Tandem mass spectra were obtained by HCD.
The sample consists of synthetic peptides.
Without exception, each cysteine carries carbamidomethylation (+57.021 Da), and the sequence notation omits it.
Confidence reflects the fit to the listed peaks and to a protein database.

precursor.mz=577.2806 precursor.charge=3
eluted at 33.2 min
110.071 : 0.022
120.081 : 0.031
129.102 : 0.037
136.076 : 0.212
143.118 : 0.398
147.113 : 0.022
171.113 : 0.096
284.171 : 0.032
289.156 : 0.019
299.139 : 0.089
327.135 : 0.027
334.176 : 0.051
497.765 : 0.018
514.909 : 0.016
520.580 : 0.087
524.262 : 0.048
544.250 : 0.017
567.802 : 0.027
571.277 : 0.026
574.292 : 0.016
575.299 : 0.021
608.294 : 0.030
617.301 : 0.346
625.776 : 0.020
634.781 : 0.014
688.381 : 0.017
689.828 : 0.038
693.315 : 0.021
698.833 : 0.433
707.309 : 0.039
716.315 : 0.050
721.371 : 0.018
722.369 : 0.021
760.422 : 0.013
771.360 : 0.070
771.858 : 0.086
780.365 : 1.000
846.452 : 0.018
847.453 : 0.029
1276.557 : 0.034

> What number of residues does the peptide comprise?
Number of residues: 13.

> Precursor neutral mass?
1728.820 Da, found by subtracting 1.00728 from the m/z and multiplying the difference by 3.

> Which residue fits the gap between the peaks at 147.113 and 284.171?
The difference is 137.058, which corresponds to histidine (H), residue mass 137.059.

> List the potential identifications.
GIYYWNSRCVFHK (confidence 0.99)

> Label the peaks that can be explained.
780.365 [y11^2+] | 698.833 [y10^2+] | 143.118 [a2] | 617.301 [y9^2+] | 136.076 [imm(Y)] | 171.113 [b2] | 299.139 [internal YY-28] | 520.580 [y11^3+] | 771.858 [y11-17^2+] | 771.360 [y11-18^2+] | 334.176 [b3] | 524.262 [y8^2+] | 689.828 [y10-18^2+] | 129.102 [y1-18] | 284.171 [y2] | 120.081 [imm(F)] | 608.294 [y9-18^2+] | 327.135 [internal YY] | 571.277 [parent-18^3+] | 110.071 [imm(H)] | 147.113 [y1]